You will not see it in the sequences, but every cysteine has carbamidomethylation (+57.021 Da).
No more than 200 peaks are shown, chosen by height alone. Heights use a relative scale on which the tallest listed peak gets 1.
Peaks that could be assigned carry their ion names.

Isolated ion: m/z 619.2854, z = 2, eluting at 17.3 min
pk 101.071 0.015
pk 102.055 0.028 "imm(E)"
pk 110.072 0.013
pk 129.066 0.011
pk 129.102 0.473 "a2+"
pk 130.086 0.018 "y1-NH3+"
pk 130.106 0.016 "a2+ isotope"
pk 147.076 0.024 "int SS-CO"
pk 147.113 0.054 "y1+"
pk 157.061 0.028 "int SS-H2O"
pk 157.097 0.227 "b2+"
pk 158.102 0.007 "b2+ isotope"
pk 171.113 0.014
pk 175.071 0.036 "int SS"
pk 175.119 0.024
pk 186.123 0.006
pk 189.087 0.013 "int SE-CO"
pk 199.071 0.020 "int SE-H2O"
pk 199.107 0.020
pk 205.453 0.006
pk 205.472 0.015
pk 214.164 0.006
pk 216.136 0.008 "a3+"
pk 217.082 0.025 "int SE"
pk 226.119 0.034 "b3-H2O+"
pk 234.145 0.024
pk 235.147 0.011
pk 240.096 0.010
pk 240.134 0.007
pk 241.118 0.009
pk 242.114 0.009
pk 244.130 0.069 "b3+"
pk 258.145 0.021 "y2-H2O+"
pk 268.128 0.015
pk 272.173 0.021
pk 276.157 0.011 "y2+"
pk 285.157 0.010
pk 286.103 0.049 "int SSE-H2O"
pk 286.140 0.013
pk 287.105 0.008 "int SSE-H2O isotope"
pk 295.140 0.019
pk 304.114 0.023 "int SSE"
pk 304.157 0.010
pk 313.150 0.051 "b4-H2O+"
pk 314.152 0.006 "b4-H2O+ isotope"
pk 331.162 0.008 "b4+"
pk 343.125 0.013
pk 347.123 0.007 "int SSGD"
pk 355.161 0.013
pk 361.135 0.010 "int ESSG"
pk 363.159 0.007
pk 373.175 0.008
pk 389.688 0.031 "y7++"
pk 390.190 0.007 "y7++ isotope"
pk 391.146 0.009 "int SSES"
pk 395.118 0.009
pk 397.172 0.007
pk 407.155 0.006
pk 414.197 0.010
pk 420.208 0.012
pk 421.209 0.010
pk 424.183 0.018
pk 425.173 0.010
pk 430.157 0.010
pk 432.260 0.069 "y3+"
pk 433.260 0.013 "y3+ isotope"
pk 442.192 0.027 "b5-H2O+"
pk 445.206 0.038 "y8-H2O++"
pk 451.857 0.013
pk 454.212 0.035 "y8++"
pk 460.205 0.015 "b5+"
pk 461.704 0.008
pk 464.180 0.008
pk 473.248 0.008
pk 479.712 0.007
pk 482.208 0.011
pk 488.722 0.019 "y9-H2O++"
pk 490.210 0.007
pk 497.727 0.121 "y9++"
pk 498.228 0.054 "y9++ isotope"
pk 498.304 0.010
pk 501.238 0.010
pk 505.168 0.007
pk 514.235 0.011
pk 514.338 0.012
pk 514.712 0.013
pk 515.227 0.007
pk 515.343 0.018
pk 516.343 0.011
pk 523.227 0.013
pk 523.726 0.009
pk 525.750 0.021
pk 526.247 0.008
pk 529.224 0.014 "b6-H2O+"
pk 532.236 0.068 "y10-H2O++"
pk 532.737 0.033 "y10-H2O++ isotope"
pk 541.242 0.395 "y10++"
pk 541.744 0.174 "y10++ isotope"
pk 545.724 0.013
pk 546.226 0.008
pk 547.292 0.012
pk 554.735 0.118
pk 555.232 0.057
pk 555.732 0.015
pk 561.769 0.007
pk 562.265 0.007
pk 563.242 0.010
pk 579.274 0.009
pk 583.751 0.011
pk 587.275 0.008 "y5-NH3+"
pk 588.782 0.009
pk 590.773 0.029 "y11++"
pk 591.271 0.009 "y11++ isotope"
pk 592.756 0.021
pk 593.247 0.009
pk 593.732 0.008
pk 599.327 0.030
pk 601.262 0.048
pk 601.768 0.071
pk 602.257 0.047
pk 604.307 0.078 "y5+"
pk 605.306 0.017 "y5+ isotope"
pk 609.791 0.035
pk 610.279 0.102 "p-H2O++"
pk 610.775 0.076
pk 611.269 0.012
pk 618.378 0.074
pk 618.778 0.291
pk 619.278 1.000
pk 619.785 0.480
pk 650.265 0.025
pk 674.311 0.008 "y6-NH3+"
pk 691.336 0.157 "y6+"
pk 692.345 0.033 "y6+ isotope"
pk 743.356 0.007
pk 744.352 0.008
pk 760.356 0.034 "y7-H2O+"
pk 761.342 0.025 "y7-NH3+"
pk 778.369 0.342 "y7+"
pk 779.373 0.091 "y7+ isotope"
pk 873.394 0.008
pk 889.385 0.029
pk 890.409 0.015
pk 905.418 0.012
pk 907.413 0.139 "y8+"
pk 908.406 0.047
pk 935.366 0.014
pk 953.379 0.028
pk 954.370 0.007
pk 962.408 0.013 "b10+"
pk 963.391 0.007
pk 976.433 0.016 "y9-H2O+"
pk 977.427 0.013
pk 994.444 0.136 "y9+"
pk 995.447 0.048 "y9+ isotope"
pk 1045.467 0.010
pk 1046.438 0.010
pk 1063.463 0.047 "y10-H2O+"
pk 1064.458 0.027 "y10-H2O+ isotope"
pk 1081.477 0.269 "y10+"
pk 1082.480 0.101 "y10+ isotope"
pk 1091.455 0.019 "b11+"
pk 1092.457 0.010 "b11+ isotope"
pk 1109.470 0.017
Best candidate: GVSSESSGDREK
Confidence: high, 99%
Mods: none
Bonds covered: 10 of 11
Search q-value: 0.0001
Source protein: Splicing factor 3B subunit 2 (SF3B2, Q13435)
Species: Homo sapiens

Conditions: Organism: Homo sapiens. Sample details: material: anti-Flag immunoprecipitate from whole-cell lysate; extract: Flag affinity pull-down, SDS-PAGE gel bands. Proteolysis: trypsin. Spectra were recorded on Q Exactive HF using HCD fragmentation.